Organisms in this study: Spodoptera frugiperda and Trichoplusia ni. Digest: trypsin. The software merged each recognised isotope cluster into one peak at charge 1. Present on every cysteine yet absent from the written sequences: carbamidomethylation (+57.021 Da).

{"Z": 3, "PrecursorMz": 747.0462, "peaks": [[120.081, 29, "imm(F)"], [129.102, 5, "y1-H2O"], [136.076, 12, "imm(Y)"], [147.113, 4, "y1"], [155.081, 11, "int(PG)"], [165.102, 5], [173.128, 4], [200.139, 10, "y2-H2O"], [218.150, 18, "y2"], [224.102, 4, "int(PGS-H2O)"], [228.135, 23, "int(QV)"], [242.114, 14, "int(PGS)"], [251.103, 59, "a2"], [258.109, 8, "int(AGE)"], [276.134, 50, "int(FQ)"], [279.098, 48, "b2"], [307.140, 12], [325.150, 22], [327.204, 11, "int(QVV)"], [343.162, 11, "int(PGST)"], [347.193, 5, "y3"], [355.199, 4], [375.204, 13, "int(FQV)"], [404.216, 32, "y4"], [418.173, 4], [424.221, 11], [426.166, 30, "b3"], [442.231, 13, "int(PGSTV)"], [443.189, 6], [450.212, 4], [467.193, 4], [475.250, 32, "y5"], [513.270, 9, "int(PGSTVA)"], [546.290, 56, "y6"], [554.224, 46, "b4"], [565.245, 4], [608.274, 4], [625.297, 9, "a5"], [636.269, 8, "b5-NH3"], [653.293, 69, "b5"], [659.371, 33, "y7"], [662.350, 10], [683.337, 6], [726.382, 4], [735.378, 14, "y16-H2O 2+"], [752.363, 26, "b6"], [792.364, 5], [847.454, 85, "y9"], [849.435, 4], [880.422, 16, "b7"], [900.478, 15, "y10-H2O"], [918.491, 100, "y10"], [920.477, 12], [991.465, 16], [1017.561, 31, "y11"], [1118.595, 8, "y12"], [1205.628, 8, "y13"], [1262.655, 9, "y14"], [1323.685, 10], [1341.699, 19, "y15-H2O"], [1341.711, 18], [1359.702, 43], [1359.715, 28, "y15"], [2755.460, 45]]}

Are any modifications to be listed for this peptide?
No, none to report.

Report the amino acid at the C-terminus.
Lysine [K].

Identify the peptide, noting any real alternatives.
1. DYFQVVQPGSTVATSLAAGEAK, 0.99

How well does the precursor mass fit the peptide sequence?
The computed m/z is 747.0462; the error is therefore 0.0 ppm.

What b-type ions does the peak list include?
b2, b3, b4, b5, b6 and b7.

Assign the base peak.
m/z: 918.491 | Ion: y10 | Description: the last 10 residues (ATSLAAGEAK), charge 1+